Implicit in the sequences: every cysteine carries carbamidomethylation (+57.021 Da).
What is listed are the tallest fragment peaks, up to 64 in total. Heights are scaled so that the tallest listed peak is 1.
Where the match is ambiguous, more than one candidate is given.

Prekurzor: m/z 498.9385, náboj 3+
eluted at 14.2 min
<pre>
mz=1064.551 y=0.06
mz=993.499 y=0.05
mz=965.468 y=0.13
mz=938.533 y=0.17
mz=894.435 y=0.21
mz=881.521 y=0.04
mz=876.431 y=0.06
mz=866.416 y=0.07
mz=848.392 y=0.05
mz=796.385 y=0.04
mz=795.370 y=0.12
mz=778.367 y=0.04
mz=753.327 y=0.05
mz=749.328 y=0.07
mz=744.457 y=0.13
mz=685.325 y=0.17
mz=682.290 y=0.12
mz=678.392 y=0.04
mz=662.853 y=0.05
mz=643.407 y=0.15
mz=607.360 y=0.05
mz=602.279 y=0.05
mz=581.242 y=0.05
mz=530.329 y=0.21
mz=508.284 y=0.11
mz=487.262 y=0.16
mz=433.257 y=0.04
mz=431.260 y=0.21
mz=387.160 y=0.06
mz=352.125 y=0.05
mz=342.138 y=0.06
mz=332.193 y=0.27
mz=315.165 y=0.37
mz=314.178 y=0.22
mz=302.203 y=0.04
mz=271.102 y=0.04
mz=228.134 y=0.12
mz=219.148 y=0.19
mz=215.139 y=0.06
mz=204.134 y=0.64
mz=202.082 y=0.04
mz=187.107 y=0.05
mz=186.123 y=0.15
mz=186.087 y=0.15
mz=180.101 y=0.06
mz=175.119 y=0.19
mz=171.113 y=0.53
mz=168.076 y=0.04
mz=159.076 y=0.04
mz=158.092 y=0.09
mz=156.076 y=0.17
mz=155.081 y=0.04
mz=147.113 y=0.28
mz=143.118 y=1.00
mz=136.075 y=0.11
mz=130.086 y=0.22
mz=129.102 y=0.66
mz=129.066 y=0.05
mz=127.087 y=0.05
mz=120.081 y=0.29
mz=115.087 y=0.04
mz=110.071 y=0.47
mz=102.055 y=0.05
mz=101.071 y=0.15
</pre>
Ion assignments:
* 101.071 = imm. Q
* 110.071 = imm. H
* 129.066 = internal AG
* 129.102 = y1-18
* 130.086 = y1-17
* 143.118 = a2
* 147.113 = y1
* 158.092 = internal NA-28
* 171.113 = b2
* 186.087 = internal NA
* 186.123 = y2-18
* 187.107 = y2-17
* 202.082 = internal SN
* 204.134 = y2
* 215.139 = internal TI
* 228.134 = b3
* 315.165 = y3-17
* 332.193 = y3
* 431.260 = y4
* 530.329 = y5
* 643.407 = y6
* 662.853 = y14(2+)
* 744.457 = y7
* 881.521 = y8
* 938.533 = y9
* 1064.551 = b12
Assignment: VAGGSNAGHTIVVQGK (prob. 0.99)
Chemical formula: C63H107N21O21; Calculated monoisotopic mass: 1493.7950 Da; Intensity explained: 65%; From protein: Adenylosuccinate synthetase (PHATRDRAFT_26256, B7FUM7); Protein positions: 123-138; Taxon: Phaeodactylum tricornutum; Precursor neutral mass: 1493.794 Da

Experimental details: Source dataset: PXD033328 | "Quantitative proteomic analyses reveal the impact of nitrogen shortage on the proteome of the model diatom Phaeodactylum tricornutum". organism=Phaeodactylum tricornutum. Sample conditions: strain: Pt1 CCMP2561; material: cells; time: 7 days. Protease used: trypsin. Acquisition: HCD on Q Exactive HF.